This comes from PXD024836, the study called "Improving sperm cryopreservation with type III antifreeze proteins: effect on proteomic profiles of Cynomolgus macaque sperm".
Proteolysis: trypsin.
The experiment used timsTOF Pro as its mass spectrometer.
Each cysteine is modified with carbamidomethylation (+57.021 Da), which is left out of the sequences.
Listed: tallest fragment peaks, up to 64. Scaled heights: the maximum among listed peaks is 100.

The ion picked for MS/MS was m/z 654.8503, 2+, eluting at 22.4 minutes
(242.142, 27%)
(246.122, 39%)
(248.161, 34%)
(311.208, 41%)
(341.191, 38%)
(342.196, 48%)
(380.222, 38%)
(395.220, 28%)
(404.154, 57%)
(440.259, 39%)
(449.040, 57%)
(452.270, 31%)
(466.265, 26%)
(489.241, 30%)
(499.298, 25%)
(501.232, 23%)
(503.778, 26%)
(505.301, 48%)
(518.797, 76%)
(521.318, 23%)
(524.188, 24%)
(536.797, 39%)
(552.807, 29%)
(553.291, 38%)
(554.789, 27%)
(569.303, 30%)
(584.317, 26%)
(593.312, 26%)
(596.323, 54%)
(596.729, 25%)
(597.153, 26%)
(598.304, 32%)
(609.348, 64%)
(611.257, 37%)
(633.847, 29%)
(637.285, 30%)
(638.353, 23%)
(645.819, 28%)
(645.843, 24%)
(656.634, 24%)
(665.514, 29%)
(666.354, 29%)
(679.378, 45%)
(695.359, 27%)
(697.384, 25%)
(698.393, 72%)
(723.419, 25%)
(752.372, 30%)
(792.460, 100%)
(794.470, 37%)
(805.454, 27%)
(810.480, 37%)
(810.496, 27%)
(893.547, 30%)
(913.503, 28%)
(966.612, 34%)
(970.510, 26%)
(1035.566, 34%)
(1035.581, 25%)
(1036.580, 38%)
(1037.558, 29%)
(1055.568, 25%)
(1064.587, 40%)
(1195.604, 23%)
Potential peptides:
- LCSGVLGT(-18.01)VVHGK (0.70)
- LCS(-18.01)GVLGTVVHGK (0.10)
Identified fragments under the best match:
(242.142, 27%) <?>
(246.122, 39%) <a2>
(248.161, 34%) <?>
(311.208, 41%) <?>
(341.191, 38%) <y3>
(342.196, 48%) <?>
(380.222, 38%) <?>
(395.220, 28%) <?>
(404.154, 57%) <?>
(440.259, 39%) <y4>
(449.040, 57%) <?>
(452.270, 31%) <?>
(466.265, 26%) <y10-NH3(2+)>
(489.241, 30%) <?>
(499.298, 25%) <?>
(501.232, 23%) <?>
(503.778, 26%) <?>
(505.301, 48%) <?>
(518.797, 76%) <?>
(521.318, 23%) <?>
(524.188, 24%) <?>
(536.797, 39%) <?>
(552.807, 29%) <?>
(553.291, 38%) <b11(2+)>
(554.789, 27%) <?>
(569.303, 30%) <?>
(584.317, 26%) <?>
(593.312, 26%) <?>
(596.323, 54%) <?>
(596.729, 25%) <?>
(597.153, 26%) <?>
(598.304, 32%) <y12(2+)>
(609.348, 64%) <?>
(611.257, 37%) <?>
(633.847, 29%) <?>
(637.285, 30%) <?>
(638.353, 23%) <?>
(645.819, 28%) <?>
(645.843, 24%) <precursor-H2O(2+)>
(656.634, 24%) <?>
(665.514, 29%) <?>
(666.354, 29%) <?>
(679.378, 45%) <y7>
(695.359, 27%) <?>
(697.384, 25%) <?>
(698.393, 72%) <?>
(723.419, 25%) <?>
(752.372, 30%) <b8-H2O>
(792.460, 100%) <y8>
(794.470, 37%) <?>
(805.454, 27%) <?>
(810.480, 37%) <?>
(810.496, 27%) <?>
(893.547, 30%) <?>
(913.503, 28%) <?>
(966.612, 34%) <?>
(970.510, 26%) <?>
(1035.566, 34%) <?>
(1035.581, 25%) <y11>
(1036.580, 38%) <?>
(1037.558, 29%) <?>
(1055.568, 25%) <?>
(1064.587, 40%) <?>
(1195.604, 23%) <y12>